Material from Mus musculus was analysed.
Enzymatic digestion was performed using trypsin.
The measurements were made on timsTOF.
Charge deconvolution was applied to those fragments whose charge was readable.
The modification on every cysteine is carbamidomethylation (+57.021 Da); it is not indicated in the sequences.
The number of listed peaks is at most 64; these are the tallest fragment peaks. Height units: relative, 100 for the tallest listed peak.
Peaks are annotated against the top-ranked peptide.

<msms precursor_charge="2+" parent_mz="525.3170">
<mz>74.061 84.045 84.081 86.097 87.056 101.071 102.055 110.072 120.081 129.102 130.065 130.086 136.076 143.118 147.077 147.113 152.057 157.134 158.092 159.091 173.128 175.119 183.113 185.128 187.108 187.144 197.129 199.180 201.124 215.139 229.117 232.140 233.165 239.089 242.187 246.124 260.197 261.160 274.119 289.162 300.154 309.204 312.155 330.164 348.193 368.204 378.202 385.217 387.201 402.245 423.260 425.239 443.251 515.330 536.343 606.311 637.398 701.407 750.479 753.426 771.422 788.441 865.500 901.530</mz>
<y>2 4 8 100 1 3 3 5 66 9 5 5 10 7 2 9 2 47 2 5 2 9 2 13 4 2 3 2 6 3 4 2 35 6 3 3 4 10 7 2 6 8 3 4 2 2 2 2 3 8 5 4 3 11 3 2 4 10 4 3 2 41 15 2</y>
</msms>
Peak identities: y1 147.113, y2 260.197, y3 423.260, y4 536.343, y5 637.398, y6 750.479, y7 865.500, b2 185.128, b3 300.154, y1-H2O 129.102, y1-NH3 130.086, y2-H2O 242.187, a2 157.134, DLT-H2O internal 312.155, DLT internal 330.164, TLY internal 378.202, LDLT internal 443.251, imm(T) 74.061, imm(K-NH3) 84.081, imm(L/I) 86.097, imm(Y) 136.076
Candidates:
- ALDLTLYLK | 99%
Mods: none | Molecular formula: C50H84N10O14 | Monoisotopic mass: 1048.6168 Da | Matched intensity: 46% | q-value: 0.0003 | Source protein: Endoplasmic reticulum aminopeptidase 1 (Erap1, Q9EQH2) | Species: Mus musculus | Measured neutral mass: 1048.619 Da | Order not shown by the fragments: A1-L2